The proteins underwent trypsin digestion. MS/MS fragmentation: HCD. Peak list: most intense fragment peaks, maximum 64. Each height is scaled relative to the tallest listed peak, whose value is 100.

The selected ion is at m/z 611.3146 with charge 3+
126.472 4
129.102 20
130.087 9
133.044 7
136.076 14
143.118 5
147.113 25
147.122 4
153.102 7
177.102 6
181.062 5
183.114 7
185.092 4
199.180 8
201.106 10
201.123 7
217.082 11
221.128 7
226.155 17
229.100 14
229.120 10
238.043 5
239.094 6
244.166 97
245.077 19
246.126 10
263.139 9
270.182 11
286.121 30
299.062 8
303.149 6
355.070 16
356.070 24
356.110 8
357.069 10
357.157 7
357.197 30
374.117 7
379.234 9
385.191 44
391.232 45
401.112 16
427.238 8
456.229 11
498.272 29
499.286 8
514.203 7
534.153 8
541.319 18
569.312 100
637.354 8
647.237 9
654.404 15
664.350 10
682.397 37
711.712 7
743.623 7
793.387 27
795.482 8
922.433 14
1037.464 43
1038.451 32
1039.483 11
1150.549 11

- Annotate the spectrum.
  {"129.102": "y1-H2O", "130.087": "y1-NH3", "133.044": "imm. C(cam)", "147.113": "y1", "201.106": "a2", "201.123": "int LD-CO", "217.082": "int DE-CO", "226.155": "y2-H2O", "229.100": "b2", "229.120": "int LD", "244.166": "y2", "245.077": "int DE", "270.182": "int GVL", "286.121": "b3", "356.110": "int DEE-H2O", "357.197": "a4", "374.117": "int DEE", "385.191": "b4", "391.232": "y3", "498.272": "b5", "534.153": "int DEEC[+57.0215]", "541.319": "a6", "569.312": "b6", "654.404": "a7", "664.350": "y5", "682.397": "b7", "793.387": "y6", "795.482": "b8", "922.433": "y7", "1037.464": "y8", "1150.549": "y9"}

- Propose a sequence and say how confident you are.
  PMGVLALLDEEC[+57.0215]LFPK
Confidence: high, 99%

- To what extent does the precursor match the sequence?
  The theoretical value, m/z 611.3159, yields a relative error of -2.2 ppm.